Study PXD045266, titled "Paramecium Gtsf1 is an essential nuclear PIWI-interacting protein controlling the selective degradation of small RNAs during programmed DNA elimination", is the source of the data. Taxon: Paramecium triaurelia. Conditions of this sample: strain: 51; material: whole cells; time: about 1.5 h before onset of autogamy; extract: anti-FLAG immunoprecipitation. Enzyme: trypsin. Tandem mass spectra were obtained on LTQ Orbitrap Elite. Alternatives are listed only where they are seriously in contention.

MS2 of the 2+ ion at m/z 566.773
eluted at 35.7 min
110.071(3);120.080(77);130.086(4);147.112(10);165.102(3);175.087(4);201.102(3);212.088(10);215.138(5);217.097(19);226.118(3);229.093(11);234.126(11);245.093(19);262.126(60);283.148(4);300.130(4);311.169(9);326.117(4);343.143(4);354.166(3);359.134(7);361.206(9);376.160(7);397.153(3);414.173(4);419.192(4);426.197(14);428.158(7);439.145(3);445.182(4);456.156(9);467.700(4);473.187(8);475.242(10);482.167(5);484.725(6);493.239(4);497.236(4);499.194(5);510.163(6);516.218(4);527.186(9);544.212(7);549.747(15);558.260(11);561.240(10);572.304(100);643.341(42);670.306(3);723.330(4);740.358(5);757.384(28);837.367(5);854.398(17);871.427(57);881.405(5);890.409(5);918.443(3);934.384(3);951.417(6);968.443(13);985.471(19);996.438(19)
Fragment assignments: y1 +K 147.112, y3 +VD 361.206, y5 +PN 572.304, y6 +A 643.341, y7 +N 757.384, y8 +N 871.427, y9 +N 985.471, y9++ 493.239, b3 +FNN 376.160, b5 +NA 561.240, y1-NH3 130.086, y7-NH3 740.358, y8-NH3 854.398, y9-NH3 968.443, y9-NH3++ 484.725, b2-NH3 245.093, b3-NH3 359.134, b5-NH3 544.212, a2 234.126, precursor-NH3++ 558.260, int. NN 229.093, int. NNA 300.130, int. PNV 311.169, int. NNNA 414.173, int. PNVD 426.197, imm. F 120.080
Sequence: FNNNAPNVDK, very strong
PTMs: none
Molecular formula: C48H73N15O17
Calculated mass: 1131.5309 Da
Intensity explained: 65%
Bonds covered: 7 of 9
Order not shown by the fragments: P6-N7, V8-D9